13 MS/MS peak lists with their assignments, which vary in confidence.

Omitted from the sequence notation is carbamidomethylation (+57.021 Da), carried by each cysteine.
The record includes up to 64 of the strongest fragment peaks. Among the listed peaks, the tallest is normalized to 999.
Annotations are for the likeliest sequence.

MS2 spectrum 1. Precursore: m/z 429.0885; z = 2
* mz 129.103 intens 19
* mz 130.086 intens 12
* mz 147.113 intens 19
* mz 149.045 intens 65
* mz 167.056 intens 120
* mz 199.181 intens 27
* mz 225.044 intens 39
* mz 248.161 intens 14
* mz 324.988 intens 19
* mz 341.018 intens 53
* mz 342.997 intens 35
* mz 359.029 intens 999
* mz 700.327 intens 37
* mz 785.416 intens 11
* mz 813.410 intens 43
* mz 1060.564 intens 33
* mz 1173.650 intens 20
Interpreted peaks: no assignments
Peptide: unassigned
Precursor neutral mass: 856.162 Da

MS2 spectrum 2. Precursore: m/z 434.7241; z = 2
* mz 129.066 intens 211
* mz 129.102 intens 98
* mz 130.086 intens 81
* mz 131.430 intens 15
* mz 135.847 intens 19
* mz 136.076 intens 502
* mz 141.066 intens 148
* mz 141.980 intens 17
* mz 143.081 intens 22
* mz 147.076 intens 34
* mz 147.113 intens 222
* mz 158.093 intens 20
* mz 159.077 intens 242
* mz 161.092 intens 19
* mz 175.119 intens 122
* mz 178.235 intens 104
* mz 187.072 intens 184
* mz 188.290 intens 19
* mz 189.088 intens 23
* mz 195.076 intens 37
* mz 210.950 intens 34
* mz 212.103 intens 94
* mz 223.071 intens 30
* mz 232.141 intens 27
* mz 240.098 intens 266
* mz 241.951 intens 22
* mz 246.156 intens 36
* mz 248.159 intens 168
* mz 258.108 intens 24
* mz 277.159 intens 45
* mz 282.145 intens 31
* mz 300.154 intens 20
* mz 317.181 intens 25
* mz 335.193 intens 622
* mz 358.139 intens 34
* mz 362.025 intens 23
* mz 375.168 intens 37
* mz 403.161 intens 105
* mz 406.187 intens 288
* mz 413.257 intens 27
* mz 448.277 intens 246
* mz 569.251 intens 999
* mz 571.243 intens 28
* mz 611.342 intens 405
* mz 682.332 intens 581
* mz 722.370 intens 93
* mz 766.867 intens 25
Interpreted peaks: y1 147.113; y2 248.159; y3 335.193; y4 448.277; y5 611.342; b2 258.108; y1-H2O 129.102; y1-NH3 130.086; y3-H2O 317.181; y6-NH3 722.370; b2-H2O 240.098; b3-H2O 403.161; int ST-CO 161.092; int ST 189.088; immonium Y 136.076
Peptide: EQYLSTK
Estimated confidence: 90%
Also possible: none
Formula: C38H61N9O14
Theoretical neutral mass: 867.4338 Da
From protein: DNA replication licensing factor MCM3 (LOC113493407, A0A7E5VFW3)
Precursor neutral mass: 867.434 Da
Residues whose order the peaks leave open: E1-Q2

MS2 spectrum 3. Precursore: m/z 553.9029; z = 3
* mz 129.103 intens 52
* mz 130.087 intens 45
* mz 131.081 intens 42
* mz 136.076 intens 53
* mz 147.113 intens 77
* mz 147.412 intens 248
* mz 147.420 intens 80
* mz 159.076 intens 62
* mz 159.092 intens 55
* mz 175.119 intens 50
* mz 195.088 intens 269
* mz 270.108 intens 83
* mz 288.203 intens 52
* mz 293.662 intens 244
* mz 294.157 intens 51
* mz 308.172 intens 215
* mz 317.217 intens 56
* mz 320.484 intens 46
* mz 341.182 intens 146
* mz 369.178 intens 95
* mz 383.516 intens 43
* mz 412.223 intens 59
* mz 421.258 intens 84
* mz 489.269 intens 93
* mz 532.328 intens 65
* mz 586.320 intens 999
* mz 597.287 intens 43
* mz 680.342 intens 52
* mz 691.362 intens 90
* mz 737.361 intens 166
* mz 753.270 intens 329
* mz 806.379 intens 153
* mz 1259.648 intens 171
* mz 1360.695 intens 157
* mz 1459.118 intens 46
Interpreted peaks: y1 147.113; y2²⁺ 131.081; y6 737.361; y6²⁺ 369.178; y1-H2O 129.103; y1-NH3 130.087; immonium Y 136.076
Peptide: (+42.01)-SCNYADGLSPYENK
Estimated confidence: 40%
Also possible: none
Precursor neutral mass: 1658.687 Da

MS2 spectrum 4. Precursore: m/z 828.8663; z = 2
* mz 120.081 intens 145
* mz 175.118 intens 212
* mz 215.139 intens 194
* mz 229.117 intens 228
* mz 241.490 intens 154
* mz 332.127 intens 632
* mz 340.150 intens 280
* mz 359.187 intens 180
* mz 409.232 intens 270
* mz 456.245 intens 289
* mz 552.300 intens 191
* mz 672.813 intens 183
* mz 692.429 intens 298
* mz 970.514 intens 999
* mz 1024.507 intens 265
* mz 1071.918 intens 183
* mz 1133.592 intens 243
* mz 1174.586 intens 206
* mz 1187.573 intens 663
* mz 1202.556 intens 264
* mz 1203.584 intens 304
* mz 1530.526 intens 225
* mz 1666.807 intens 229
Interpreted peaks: no assignments
Peptide: no peptide assigned
Precursor neutral mass: 1655.718 Da

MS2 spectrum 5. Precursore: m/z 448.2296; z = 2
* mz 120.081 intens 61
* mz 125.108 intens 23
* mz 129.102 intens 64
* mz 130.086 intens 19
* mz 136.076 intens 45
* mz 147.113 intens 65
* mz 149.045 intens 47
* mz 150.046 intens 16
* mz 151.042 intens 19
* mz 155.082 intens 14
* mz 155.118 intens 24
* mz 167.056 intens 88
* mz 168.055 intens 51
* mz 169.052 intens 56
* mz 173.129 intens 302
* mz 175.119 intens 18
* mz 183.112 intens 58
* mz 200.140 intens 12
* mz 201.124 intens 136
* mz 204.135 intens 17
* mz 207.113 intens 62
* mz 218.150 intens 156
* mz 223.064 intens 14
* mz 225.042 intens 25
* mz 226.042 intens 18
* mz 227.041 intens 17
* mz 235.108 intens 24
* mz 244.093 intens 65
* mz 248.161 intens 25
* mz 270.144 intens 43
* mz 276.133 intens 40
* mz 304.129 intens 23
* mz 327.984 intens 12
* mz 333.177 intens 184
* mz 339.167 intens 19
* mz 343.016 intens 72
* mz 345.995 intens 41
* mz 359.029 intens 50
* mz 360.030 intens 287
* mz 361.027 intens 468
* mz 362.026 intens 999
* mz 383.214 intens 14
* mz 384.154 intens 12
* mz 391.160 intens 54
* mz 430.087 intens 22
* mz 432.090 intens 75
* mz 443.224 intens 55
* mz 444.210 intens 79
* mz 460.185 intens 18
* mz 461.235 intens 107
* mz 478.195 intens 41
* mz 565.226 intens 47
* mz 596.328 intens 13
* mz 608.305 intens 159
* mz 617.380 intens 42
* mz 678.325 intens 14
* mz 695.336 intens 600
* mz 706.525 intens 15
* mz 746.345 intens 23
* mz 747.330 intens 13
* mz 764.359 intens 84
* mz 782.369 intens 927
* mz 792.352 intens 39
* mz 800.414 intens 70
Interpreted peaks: y1 147.113; y2 218.150; y3 333.177; y4 461.235; y5 608.305; y6 695.336; y7 782.369; b2 201.124; y1-H2O 129.102; y1-NH3 130.086; y2-H2O 200.140; y4-H2O 443.224; y4-NH3 444.210; y6-H2O²⁺ 339.167; y7-H2O 764.359; b2-H2O 183.112; b3-H2O 270.144; a2 173.129; int SF-CO 207.113; int SF 235.108; int QD 244.093; int FQ 276.133; int FQD 391.160; int SFQD 478.195; immonium F 120.081
Peptide: LSSFQDAK
Estimated confidence: 99%
Also possible: none
Formula: C39H62N10O14
Theoretical neutral mass: 894.4447 Da
From protein: Uncharacterized protein LOC113508290 isoform X1 (LOC113508290, A0A7E5X1J2)
Precursor neutral mass: 894.445 Da
Residues whose order the peaks leave open: none

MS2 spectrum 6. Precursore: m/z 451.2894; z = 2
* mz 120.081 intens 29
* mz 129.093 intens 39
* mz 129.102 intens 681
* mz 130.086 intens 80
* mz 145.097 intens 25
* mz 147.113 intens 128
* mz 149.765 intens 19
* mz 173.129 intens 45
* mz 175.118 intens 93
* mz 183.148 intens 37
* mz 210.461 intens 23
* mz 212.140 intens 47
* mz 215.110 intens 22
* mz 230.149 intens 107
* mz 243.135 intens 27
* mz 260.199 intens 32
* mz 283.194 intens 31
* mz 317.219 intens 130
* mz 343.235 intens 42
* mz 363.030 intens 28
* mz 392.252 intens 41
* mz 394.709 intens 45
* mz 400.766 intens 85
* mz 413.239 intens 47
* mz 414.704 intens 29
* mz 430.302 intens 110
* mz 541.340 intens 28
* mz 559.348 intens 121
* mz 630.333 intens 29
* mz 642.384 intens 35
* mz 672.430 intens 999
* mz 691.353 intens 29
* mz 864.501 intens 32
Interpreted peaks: y1 147.113; y2 260.199; y3 317.219; y4 430.302; y5 559.348; y6 672.430; y7²⁺ 400.766; b2 230.149; b3 343.235; b6 642.384; y1-H2O 129.102; y1-NH3 130.086; y5-H2O 541.340; y7-NH3²⁺ 392.252; b2-H2O 212.140; int LE 243.135; int LELG 413.239
Peptide: TKLELGIK
Estimated confidence: 99%
Also possible: none
Formula: C41H76N10O12
Theoretical neutral mass: 900.5644 Da
Precursor neutral mass: 900.564 Da
Residues whose order the peaks leave open: none

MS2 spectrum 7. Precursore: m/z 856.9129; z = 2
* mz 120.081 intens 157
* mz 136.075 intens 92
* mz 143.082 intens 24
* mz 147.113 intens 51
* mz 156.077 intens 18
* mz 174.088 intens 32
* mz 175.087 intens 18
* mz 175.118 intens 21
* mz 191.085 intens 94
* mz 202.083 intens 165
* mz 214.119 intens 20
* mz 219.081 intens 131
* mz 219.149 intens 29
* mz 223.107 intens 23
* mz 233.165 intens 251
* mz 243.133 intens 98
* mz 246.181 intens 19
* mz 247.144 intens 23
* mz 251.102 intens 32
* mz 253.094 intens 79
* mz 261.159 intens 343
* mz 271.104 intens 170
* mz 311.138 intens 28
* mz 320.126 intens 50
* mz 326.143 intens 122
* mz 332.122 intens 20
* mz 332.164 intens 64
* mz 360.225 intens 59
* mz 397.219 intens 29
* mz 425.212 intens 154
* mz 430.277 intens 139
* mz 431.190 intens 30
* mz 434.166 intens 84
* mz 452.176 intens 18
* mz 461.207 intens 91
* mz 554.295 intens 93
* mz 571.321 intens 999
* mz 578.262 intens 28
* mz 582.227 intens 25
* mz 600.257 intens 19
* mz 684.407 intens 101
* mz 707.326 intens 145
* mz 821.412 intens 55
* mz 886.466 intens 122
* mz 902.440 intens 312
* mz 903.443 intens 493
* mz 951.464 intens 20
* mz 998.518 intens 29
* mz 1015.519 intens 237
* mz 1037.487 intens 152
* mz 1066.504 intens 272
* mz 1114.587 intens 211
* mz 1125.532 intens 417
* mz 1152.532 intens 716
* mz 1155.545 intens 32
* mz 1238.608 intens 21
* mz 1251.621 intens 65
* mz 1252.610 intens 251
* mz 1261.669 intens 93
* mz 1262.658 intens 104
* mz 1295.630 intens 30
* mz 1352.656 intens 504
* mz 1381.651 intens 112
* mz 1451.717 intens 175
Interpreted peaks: no assignments
Peptide: no confident match
Precursor neutral mass: 1711.811 Da

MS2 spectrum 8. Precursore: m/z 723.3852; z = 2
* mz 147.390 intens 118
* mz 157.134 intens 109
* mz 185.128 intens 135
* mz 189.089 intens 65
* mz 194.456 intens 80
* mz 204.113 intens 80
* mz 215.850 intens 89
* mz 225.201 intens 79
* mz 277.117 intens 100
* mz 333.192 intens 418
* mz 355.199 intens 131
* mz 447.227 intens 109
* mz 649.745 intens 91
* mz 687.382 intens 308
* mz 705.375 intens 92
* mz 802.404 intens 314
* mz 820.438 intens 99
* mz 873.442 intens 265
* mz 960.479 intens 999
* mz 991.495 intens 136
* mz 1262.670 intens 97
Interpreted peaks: no assignments
Peptide: unidentified
Precursor neutral mass: 1444.756 Da

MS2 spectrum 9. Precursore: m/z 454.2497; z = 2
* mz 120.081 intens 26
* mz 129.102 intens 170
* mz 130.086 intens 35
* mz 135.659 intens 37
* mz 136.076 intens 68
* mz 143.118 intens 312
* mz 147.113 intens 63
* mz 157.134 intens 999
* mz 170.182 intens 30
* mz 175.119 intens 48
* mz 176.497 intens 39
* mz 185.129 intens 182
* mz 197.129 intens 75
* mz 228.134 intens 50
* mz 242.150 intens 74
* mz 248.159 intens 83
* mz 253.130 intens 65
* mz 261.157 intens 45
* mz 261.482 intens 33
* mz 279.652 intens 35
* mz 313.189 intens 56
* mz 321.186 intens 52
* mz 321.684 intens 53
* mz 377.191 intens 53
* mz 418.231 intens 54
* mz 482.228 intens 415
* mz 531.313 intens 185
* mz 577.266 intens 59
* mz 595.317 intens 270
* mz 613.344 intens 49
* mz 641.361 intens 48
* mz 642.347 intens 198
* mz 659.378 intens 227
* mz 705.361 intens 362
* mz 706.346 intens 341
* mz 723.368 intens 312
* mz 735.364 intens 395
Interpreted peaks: y1 147.113; y2 248.159; y4 482.228; y5 595.317; y6 723.368; b2 185.129; b3 313.189; y1-H2O 129.102; y1-NH3 130.086; y3-H2O 377.191; y4-CH4SO 418.231; y5-CH4SO 531.313; y6-H2O 705.361; y6-NH3 706.346; a2 157.134; int IQ 242.150
Peptide: AIQLSM(+15.99)TK
Estimated confidence: 85%
Also possible: none
Formula: C38H70N10O13S
Theoretical neutral mass: 906.4845 Da
From protein: Cytochrome b-c1 complex subunit 7 (LOC113502006, A0A7E5WG99)
Precursor neutral mass: 906.485 Da
Residues whose order the peaks leave open: A1-I2, S5-M6

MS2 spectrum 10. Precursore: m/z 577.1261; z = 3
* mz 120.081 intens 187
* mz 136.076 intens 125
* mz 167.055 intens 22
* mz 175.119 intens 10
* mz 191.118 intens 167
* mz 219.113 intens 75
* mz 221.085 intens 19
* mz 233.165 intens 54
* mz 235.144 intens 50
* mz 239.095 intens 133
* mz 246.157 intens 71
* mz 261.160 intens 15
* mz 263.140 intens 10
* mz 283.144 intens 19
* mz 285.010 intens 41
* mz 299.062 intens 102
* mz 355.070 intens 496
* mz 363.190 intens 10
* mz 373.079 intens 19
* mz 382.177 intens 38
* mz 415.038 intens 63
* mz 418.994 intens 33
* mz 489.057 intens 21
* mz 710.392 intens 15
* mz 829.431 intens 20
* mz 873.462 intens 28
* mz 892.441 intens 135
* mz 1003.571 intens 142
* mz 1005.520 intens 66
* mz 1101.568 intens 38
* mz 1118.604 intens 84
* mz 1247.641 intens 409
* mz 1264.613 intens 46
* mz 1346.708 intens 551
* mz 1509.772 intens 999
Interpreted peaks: no assignments
Peptide: unidentified
Precursor neutral mass: 1728.356 Da

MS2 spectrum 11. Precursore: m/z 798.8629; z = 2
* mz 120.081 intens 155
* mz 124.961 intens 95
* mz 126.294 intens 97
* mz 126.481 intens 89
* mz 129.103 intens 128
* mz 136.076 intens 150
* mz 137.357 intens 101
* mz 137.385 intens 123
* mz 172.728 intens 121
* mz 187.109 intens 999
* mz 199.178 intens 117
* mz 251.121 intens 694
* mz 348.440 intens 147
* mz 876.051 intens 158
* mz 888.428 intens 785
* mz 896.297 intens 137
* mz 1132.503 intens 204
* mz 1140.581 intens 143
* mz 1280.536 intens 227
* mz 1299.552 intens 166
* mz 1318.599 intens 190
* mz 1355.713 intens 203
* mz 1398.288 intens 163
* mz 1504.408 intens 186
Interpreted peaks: no assignments
Peptide: unknown
Precursor neutral mass: 1595.711 Da

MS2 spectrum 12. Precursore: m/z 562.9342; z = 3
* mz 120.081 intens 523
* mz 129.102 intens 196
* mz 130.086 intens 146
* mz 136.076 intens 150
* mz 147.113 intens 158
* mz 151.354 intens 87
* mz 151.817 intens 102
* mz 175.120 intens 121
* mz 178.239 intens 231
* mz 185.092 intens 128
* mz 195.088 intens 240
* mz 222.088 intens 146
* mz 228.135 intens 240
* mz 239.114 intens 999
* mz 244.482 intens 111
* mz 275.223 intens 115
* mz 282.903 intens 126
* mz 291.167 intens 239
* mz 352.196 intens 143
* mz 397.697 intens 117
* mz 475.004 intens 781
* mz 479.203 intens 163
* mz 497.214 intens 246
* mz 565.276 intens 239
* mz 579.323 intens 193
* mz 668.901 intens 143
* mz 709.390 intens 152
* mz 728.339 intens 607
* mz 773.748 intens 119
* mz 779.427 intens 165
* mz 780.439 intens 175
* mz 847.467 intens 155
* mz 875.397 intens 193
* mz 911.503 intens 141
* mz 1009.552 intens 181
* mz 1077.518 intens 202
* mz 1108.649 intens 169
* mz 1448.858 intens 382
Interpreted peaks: y1 175.120; y4 565.276; y5 728.339; y8 1077.518; b5 497.214; b5-H2O 479.203; b8-H2O²⁺ 397.697; immonium F 120.081; immonium Y 136.076
Peptide: HASNSITTFYFQDR
Estimated confidence: 90%
Also possible: none
Formula: C75H107N21O24
Theoretical neutral mass: 1685.7798 Da
From protein: GATOR complex protein WDR59 (LOC113493264, A0A7E5VFD9)
Precursor neutral mass: 1685.781 Da
Residues whose order the peaks leave open: H1-S5, T7-F9, F11-D13

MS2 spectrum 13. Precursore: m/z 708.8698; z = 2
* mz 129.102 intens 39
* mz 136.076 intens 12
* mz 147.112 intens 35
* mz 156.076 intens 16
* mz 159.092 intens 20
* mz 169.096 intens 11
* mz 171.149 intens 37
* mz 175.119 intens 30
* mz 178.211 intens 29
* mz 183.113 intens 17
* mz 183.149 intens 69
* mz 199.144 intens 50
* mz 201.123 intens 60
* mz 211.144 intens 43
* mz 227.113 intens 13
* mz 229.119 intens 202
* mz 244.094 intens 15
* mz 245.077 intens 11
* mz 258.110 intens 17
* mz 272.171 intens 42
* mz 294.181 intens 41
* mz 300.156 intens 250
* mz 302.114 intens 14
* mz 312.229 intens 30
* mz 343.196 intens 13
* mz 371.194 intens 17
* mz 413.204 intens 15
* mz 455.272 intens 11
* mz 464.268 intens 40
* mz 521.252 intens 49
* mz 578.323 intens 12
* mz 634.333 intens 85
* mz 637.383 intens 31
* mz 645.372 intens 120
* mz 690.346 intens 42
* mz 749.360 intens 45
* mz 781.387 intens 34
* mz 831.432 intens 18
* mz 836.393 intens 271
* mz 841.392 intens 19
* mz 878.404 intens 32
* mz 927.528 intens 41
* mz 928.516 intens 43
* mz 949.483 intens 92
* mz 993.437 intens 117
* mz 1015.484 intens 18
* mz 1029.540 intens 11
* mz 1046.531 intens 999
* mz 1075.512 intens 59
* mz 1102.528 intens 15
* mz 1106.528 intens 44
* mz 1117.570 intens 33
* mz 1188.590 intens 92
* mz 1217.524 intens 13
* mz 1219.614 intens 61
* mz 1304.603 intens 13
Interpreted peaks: no assignments
Peptide: none found
Precursor neutral mass: 1415.725 Da

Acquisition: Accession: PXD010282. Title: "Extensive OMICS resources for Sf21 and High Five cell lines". The study's record names Spodoptera frugiperda and Trichoplusia ni. Protease for the digest: trypsin. Note that fragments of known charge are reported as if singly charged.